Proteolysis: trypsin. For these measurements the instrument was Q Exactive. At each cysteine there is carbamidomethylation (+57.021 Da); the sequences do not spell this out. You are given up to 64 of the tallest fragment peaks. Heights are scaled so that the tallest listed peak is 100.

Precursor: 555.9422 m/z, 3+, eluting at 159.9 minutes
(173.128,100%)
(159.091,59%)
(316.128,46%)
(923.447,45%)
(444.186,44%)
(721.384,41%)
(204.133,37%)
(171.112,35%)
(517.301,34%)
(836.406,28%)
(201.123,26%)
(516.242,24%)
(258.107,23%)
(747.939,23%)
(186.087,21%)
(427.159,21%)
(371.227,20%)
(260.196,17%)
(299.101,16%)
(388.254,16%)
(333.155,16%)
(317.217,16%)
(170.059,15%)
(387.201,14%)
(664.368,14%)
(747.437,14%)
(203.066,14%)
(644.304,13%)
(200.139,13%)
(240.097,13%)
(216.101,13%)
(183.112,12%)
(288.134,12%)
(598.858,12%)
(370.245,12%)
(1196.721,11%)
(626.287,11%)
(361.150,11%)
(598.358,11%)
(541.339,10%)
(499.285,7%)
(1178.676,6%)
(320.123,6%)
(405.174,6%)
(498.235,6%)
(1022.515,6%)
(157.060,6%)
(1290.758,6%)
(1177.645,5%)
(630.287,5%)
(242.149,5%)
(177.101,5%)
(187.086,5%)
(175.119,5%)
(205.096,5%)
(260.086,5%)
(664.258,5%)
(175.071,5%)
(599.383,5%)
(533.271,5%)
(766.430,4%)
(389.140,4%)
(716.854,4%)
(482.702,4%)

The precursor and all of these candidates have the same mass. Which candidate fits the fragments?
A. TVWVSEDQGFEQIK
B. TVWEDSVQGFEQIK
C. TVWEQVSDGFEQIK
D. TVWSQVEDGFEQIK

Choice C (TVWEQVSDGFEQIK). Ion types: b and y; matched: 7 for A, 8 for B, 12 for C and 8 for D.

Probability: 0.99
Peak labels: 260.196 = y2; 388.254 = y3; 517.301 = y4; 664.368 = y5; 721.384 = y6; 836.406 = y7; 923.447 = y8; 1022.515 = y9; 201.123 = b2; 387.201 = b3; 516.242 = b4; 644.304 = b5; 370.245 = y3-H2O; 371.227 = y3-NH3; 499.285 = y4-H2O; 183.112 = b2-H2O; 498.235 = b4-H2O; 626.287 = b5-H2O; 173.128 = a2; 175.071 = int. SD-CO; 177.101 = int. GF-CO; 203.066 = int. SD; 205.096 = int. GF; 240.097 = int. EQ-H2O; 242.149 = int. QI; 258.107 = int. EQ; 260.086 = int. SDG; 288.134 = int. WE-CO; 316.128 = int. WE; 320.123 = int. DGF; 405.174 = int. FEQ; 444.186 = int. WEQ; 159.091 = immonium W